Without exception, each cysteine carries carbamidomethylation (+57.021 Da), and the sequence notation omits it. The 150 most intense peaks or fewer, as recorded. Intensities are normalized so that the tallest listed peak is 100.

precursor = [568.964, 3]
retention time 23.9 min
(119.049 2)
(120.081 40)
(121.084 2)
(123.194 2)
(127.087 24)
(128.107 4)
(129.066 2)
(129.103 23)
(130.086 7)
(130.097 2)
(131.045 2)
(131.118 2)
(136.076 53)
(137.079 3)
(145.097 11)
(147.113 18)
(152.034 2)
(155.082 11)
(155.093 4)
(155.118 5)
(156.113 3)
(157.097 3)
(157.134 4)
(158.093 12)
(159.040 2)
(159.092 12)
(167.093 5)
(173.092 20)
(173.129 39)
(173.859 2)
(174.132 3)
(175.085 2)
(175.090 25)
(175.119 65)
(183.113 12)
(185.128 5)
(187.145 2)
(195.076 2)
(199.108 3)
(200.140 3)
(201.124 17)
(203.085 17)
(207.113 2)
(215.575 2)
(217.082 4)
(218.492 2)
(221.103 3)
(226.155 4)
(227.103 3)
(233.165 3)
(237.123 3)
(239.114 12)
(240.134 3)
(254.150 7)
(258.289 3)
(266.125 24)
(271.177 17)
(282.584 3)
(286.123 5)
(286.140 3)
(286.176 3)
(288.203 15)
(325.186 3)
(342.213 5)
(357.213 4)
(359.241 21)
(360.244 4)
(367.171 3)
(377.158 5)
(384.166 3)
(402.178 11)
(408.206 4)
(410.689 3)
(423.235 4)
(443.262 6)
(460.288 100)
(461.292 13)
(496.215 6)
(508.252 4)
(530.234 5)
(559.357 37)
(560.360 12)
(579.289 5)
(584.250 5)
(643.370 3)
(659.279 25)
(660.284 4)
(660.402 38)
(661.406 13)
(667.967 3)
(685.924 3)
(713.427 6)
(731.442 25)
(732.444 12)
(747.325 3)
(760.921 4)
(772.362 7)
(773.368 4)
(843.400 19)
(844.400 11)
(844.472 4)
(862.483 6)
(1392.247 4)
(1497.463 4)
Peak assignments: 175.119 = y1 +R, 288.203 = y2 +L, 359.241 = y3 +A, 460.288 = y4 +T, 559.357 = y5 +V, 660.402 = y6 +T, 731.442 = y7 +A, 862.483 = y8 +M, 402.178 = b3 +YTH, 530.234 = b4 +Q, 659.279 = b5 +E, 772.362 = b6 +I, 843.400 = b7 +A, 158.093 = y1-NH3, 271.177 = y2-NH3, 342.213 = y3-NH3, 443.262 = y4-NH3, 713.427 = y7-H2O, 844.472 = y8-H2O, 423.235 = y8-NH3²⁺, 384.166 = b3-H2O, 237.123 = a2, 145.097 = int AT-CO, 155.082 = int AT-H2O, 157.134 = int IA-CO, 173.092 = int AT, 173.129 = int TV-CO, 175.090 = int AM-CO, 183.113 = int TV-H2O, 185.128 = int IA, 201.124 = int TV, 203.085 = int AM, 221.103 = int TH-H2O, 239.114 = int TH, 266.125 = int HQ, 286.176 = int TAL, 367.171 = int THQ, 496.215 = int THQE, 508.252 = int HQEI, 136.076 = imm. Y, 137.079 = imm. Y isotope, 174.132 = int TV-CO isotope, 360.244 = y3 isotope, 461.292 = y4 isotope, 560.360 = y5 isotope, 660.284 = b5 isotope, 661.406 = y6 isotope, 732.444 = y7 isotope, 773.368 = b6 isotope, 844.400 = b7 isotope
Shortlist:
#1 YTHQEIAMATVTALR [99%]
Molecular formula: C74H121N21O23S; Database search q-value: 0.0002

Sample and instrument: Sample details: organism: Vibrio anguillarum. The proteins underwent trypsin digestion. Instrument = Q Exactive; fragmentation = HCD.